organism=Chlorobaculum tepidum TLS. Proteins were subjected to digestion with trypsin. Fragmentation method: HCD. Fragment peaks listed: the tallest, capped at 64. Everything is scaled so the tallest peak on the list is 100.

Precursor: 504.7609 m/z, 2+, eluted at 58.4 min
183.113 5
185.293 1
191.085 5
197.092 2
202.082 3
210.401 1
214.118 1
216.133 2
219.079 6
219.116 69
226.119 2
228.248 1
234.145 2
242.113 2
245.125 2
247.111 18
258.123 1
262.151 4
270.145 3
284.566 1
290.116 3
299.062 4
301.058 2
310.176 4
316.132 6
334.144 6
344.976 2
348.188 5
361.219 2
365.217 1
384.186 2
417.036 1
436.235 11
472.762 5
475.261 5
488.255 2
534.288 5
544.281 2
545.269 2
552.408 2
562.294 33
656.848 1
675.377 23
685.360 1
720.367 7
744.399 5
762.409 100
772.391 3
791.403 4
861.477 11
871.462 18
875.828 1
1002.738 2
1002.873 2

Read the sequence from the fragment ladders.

Precursor record: m/z 504.7609 | charge 2+ | neutral mass 1007.507 Da.

y-ion ladder, read starting at the C-terminus, from H2O plus a proton (19.018):
y2 262.151: +243.133 = a gap, perhaps D + K, or R + S
y3 361.219: +99.068 = V
y4 475.261: +114.042 = N
y5 562.294: +87.033 = S
y6 675.377: +113.083 = L/I
y7 762.409: +87.032 = S
y8 861.477: +99.068 = V
Last y ion to MH+: 147.04 = M(+15.99)

b ladder as read from the N-terminus, with a proton (1.007) as the base:
b2 247.111: +246.104 = a gap, perhaps M(+15.99) + V
b3 334.144: +87.033 = S

That gives M[Oxidation]VSLSNV<gap 243.133>; these steps do not settle the rest. Any L could be I.

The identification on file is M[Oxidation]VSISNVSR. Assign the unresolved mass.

SR accounts for the 243.133 gap (calc. 243.133).
Total: 1007.507 Da calculated, 1007.507 Da from the precursor.

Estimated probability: 99%
Peak identities: [(183.11, "b(2)-CH4SO"), (202.08, "int(SN)"), (214.12, "int(NV)"), (219.12, "a(2)"), (245.13, "y(2)-NH3"), (247.11, "b(2)"), (262.15, "y(2)"), (270.15, "b(3)-CH4SO"), (316.13, "b(3)-H2O"), (334.14, "b(3)"), (361.22, "y(3)"), (472.76, "p-CH4SO²⁺"), (475.26, "y(4)"), (544.28, "y(5)-H2O"), (545.27, "y(5)-NH3"), (562.29, "y(5)"), (675.38, "y(6)"), (744.40, "y(7)-H2O"), (762.41, "y(7)"), (861.48, "y(8)")]
Another precursor seems to contribute: M[Oxidation]AAWSVNSK (2+, m/z 505.24): b(2) 219.08, y(2) 234.15, b(3) 290.12, y(3) 348.19, y(5) 534.29, y(6) 720.37, y(7) 791.40